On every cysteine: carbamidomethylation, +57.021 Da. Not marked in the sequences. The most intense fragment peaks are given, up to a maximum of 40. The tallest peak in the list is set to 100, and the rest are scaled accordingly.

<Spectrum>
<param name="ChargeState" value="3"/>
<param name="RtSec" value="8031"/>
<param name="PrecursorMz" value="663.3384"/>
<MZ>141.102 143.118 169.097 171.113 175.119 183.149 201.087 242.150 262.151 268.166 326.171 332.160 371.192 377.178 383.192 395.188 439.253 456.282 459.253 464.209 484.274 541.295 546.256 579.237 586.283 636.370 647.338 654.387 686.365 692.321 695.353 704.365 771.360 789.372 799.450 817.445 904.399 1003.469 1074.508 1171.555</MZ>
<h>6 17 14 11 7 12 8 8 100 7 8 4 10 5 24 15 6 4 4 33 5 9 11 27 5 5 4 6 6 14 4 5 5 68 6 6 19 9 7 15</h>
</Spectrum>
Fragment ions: {"y1 +R": 175.119, "y2 +S": 262.151, "y3 +N[Deamidated]": 377.178, "y4 +S": 464.209, "y5 +D": 579.237, "y6 +L": 692.321, "y7 +P": 789.372, "y7(2+)": 395.188, "y8 +D": 904.399, "y9 +V": 1003.469, "y10 +A": 1074.508, "y11 +P": 1171.555, "y11(2+)": 586.283, "b2 +GI": 171.113, "b3 +A": 242.150, "b4 +E": 371.192, "b5 +L": 484.274, "b6 +G": 541.295, "b7 +I": 654.387, "b8 +Y": 817.445, "y7-H2O": 771.360, "b7-H2O": 636.370, "a2": 143.118, "a5": 456.282, "PA-CO internal": 141.102, "PA internal": 169.097, "AE internal": 201.087, "PAV internal": 268.166, "DPL internal": 326.171, "YPA internal": 332.160, "PAVD internal": 383.192}
Sequences that fit:
1. GIAELGIYPAVDPLDSN[Deamidated]SR | 0.99
Modifications: deamidation on N17
Elemental formula: C87H138N22O31
Precursor mass error: +1.8 ppm
Explained intensity: 89%
Bonds covered: 17 of 18
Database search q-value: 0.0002
Neutral mass: 1986.993 Da
Order not fixed by the main ion series: G1-I2

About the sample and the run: Sample: Mytilus edulis. Experimental condition: material: digestive gland mitochondria; extract: phosphoprotein enrichment; treatment: hypoxia-reoxygenation (10 min anoxia, 15 min reoxygenation). Peptides were produced with trypsin as the protease. These spectra were measured on Q Exactive.